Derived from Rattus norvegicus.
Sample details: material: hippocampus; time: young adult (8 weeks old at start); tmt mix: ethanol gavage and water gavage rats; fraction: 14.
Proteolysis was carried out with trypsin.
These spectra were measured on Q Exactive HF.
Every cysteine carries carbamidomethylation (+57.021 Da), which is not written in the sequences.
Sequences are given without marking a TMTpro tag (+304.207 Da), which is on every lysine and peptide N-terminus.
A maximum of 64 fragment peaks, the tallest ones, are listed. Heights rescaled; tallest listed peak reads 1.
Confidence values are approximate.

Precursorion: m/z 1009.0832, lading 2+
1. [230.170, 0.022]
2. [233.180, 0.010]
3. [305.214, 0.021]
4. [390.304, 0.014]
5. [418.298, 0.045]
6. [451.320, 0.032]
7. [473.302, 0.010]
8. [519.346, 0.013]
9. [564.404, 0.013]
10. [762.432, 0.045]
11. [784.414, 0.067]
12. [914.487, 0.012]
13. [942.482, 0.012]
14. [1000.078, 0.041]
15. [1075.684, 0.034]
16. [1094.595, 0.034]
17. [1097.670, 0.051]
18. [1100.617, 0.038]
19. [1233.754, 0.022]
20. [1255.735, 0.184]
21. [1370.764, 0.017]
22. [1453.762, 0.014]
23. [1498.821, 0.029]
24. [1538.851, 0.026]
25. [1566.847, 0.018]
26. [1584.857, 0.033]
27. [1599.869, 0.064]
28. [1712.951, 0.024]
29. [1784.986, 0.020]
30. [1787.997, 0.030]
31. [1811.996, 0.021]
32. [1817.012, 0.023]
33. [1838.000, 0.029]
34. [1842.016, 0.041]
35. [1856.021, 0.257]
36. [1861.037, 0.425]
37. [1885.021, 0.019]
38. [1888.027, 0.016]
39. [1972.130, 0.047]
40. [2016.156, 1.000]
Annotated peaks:
305.214  cleaved tag
390.304  a1
418.298  b1
451.320  y1
519.346  b2
564.404  y2
784.414  b5
914.487  a7
942.482  b7
1000.078  parent-18^2
1075.684  y7
1233.754  y9
1370.764  y10
1453.762  b12
1498.821  y12
1538.851  a13
1566.847  b13
1599.869  y13
Candidates:
  LTGADGTPPGFLLK + a sodium ion in place of a proton (+21.982 Da) (site open)	90%
Organism: Rattus norvegicus
Neutral mass: 2016.152 Da